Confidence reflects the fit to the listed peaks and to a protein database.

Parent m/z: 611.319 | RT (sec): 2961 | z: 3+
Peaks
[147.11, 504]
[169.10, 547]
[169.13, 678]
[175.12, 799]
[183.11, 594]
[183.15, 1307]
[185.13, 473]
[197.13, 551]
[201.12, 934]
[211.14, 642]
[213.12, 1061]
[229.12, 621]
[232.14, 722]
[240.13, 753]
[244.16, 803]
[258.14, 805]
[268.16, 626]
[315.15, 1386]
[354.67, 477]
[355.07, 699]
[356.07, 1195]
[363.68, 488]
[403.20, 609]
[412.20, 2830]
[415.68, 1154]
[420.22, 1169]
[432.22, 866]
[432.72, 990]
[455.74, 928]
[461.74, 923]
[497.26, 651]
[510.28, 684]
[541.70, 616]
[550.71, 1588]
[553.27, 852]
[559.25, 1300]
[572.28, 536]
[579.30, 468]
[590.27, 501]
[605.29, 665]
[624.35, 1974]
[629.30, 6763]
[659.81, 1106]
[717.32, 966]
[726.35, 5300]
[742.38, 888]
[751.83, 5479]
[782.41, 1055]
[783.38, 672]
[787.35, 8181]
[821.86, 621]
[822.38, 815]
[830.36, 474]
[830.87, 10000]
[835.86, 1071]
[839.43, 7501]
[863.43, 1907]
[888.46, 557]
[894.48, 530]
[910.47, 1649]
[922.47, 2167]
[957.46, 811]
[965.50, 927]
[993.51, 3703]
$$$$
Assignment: NRPAASEPVAPLPAND(cam)R
Assignment confidence: fair
Observed mass: 1830.935 Da
Peak annotations:
y1: 175.12
internal-PAA: 240.13
internal-PVA: 268.16
y5^2: 315.15
b7-H2O^2: 354.67
b7^2: 363.68
b8-H2O^2: 403.20
b8^2: 412.20
y7^2: 420.22
y8^2: 455.74
b9^2: 461.74
b10^2: 497.26
b5: 510.28
b6-H2O: 579.30
y5: 629.30
b7: 726.35
y6: 742.38
y7: 839.43
a9: 894.48
y8: 910.47
b9: 922.47
b10: 993.51

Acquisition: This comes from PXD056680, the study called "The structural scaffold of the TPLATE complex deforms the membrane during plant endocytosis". Source species: Arabidopsis thaliana. The peptides come from proteins digested with trypsin.